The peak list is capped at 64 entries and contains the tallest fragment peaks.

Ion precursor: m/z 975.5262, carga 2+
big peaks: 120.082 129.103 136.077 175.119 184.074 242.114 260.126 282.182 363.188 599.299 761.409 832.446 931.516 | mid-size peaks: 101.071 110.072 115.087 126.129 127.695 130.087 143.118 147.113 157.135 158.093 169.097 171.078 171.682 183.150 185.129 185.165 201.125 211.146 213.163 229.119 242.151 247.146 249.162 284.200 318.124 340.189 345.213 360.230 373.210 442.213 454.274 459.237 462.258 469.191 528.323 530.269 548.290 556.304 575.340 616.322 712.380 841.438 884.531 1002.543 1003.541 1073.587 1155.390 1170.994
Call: STAIVEYIAAVAGQ[Deamidated]LVSEK 98%
Monoisotopic mass: 1949.0357 Da
Precursor mass error: +1.1 ppm
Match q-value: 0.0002
Species: Neurospora crassa
Stretches of unproven order: S1-A3, V5-I8, G13-Q14, S17-E18
Peak assignments:
- 129.10: y1-H2O
- 130.09: y1-NH3
- 136.08: immonium Y
- 147.11: y1
- 171.08: b2-H2O
- 242.11: b3-H2O
- 242.15: internal AAV
- 260.13: b3
- 284.20: internal AIV
- 345.21: a4
- 363.19: y3
- 373.21: b4
- 454.27: b5-H2O
- 462.26: y4
- 575.34: y5
- 761.41: y7
- 832.45: y8
- 931.52: y9
- 1002.54: y10
- 1003.54: y10 isotope
- 1073.59: y11

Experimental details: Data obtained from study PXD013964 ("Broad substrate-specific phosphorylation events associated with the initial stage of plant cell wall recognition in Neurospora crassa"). Sample origin: Neurospora crassa. Sample conditions: strain: FGSC 2489; genotype: wild type; medium: Vogel's salts, pre-grown on 2% sucrose; treatment: D-xylose; dose: 2 mM; time: 2 minute. Digestion was done with trypsin. Instrument = Q Exactive.